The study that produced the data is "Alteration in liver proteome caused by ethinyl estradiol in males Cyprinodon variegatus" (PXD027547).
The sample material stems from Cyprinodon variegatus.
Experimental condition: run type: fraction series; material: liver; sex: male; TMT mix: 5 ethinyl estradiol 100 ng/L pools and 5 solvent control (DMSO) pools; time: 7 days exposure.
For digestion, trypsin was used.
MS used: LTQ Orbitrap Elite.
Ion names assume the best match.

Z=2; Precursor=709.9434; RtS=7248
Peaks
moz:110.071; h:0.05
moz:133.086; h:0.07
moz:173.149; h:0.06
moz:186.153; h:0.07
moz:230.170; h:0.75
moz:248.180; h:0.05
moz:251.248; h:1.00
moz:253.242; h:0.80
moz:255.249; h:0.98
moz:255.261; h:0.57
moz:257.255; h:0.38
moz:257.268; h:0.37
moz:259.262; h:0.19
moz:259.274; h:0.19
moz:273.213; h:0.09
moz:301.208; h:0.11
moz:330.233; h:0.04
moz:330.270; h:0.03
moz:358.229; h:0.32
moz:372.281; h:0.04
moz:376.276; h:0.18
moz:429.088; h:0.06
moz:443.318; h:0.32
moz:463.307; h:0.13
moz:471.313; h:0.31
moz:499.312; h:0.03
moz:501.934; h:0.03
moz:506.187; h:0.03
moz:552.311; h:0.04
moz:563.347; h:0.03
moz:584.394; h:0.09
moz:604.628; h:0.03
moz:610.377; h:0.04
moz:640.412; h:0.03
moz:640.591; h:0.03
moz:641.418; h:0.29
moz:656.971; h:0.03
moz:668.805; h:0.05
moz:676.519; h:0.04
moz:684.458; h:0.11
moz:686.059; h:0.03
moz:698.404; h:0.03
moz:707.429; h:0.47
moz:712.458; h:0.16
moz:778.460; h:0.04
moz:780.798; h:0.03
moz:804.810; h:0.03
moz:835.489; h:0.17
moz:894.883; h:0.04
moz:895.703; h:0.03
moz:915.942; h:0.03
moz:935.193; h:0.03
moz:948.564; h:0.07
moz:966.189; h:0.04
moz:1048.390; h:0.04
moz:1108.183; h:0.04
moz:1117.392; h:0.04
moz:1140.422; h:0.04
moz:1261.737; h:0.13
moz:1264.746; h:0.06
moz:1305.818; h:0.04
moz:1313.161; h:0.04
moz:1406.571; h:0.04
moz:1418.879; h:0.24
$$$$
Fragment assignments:
- tag ion, 230.17
- a(1), 273.21
- b(1), 301.21
- a(2), 330.23
- b(2), 358.23
- y(1), 376.28
- a(3), 443.32
- y(2), 463.31
- b(3), 471.31
- b(4), 584.39
- y(3), 610.38
- b(5), 641.42
- a(6), 684.46
- y(4), 707.43
- b(6), 712.46
- y(5), 778.46
- y(6), 835.49
- y(7), 948.56
- prec, 1418.88
Candidates:
#1 [+229.1629]-AGIIGAPFSK[+229.1629] | 99%
Modifications: a TMT 6/10/11-plex tag on the N-terminus and a TMT 6/10/11-plex tag on K10 | Chemical formula: C61[13C]8H113N13[15N]2O16 | Calculated monoisotopic mass: 1417.8699 Da | Error: +1.7 ppm | Intensity explained: 39% | Bonds covered: 9 of 9 | Species: Cyprinodon variegatus | Termini: one end was not made by the enzyme | Stretches of unproven order: none